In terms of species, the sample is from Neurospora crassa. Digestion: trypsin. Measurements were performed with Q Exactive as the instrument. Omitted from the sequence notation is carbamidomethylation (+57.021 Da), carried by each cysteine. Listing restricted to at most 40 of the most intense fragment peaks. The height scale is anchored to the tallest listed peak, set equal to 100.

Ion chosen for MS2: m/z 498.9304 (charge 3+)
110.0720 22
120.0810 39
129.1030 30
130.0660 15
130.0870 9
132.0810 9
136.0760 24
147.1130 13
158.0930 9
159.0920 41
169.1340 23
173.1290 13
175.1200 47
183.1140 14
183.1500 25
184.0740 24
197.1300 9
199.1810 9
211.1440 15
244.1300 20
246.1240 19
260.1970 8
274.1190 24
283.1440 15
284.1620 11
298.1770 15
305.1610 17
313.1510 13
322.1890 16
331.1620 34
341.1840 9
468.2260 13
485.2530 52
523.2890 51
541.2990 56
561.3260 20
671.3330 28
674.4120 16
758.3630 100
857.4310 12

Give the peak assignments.
175.1200  y1
322.1890  y2
485.2530  y3
671.3330  y4
758.3630  y5
857.4310  y6
244.1300  b2
341.1840  b3
541.2990  b5
158.0930  y1-NH3
305.1610  y2-NH3
468.2260  y3-NH3
523.2890  b5-H2O
169.1340  PV-CO internal
183.1500  PL-CO internal
197.1300  PV internal
211.1440  PL internal
246.1240  SW-CO internal
274.1190  SW internal
284.1620  SPV internal
298.1770  PLS internal
120.0810  immonium F
136.0760  immonium Y
159.0920  immonium W

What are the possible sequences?
KDPLSPVSWYFR [0.99]

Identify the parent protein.
MFS phosphate transporter (NCU07375, Q7S2I7), residues 99 to 110.

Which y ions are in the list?
y1, y2, y3, y4, y5 and y6.